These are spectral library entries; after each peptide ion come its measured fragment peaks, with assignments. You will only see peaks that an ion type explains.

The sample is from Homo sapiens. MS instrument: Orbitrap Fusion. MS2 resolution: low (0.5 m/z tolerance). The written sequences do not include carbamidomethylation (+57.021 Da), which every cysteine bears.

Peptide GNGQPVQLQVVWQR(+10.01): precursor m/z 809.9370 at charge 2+
155.07	12	b2-NH3
159.03	12	W immonium
171.99	23	b2
185.11	26	y1
229.07	24	b3
339.06	14	b4-H2O
340.09	14	b4-NH3
499.24	21	y3
598.33	21	y4
599.35	10	y4 M+1
680.42	22	y5-NH3
697.38	17	y5
825.46	40	y6
826.38	11	y6 M+1
938.52	25	y7
1049.51	11	y8-NH3
1066.56	34	y8
1067.53	26	y8 M+1
1165.60	11	y9
1262.65	100	y10
1263.62	80	y10 M+1
Confidence in the match: 0.99

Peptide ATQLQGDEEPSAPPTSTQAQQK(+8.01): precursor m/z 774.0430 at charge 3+
266.15	4	y2-NH3
283.16	9	y2
301.12	6	b3
414.15	6	b4
482.26	5	y4
498.91	11	y9²⁺
524.29	3	b5-H2O
542.24	6	b5
547.49	61	y10²⁺
711.36	5	y6
752.94	100	b15-H2O²⁺
798.39	9	y7
826.37	4	b8-NH3
899.36	8	y8
900.34	4	y8 M+1
972.39	6	b9
973.38	4	b9 M+1
996.46	24	y9
997.46	11	y9 M+1
1093.55	31	y10
1094.55	16	y10 M+1
Confidence in the match: 0.99